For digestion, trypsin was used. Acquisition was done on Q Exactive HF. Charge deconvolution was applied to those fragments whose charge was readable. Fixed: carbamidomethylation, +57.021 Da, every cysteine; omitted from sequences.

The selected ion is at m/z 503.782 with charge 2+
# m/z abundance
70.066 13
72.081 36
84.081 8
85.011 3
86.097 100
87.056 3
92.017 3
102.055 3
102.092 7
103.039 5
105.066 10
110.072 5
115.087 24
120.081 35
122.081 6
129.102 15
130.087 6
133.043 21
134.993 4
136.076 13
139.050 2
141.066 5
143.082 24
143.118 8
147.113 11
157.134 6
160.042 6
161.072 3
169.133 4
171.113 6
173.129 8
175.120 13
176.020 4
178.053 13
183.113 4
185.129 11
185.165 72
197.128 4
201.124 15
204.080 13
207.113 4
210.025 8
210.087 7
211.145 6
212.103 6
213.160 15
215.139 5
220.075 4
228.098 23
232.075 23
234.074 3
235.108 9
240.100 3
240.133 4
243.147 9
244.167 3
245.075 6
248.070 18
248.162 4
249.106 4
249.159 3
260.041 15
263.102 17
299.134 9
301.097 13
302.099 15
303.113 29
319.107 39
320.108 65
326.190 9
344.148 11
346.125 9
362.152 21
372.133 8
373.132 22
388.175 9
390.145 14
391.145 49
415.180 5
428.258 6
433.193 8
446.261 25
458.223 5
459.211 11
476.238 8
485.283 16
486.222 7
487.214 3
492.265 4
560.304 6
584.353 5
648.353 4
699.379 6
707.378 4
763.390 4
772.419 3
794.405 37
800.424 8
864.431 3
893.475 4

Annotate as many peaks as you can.
147.113 is y1, 248.162 is y2, 446.261 is y4, 560.304 is y5, 707.378 is y6, 794.405 is y7, 893.475 is y8, 213.160 is b2, 129.102 is y1-H2O, 130.087 is y1-NH3, 185.165 is a2, 70.066 is Imm-P, 72.081 is Imm-V, 84.081 is Imm-K-NH3, 86.097 is Imm-L/I, 87.056 is Imm-N, 120.081 is Imm-F

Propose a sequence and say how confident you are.
LVSFNPTTK
Match probability: 0.99

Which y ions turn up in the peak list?
y1, y2, y4, y5, y6, y7 and y8.

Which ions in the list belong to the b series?
b2.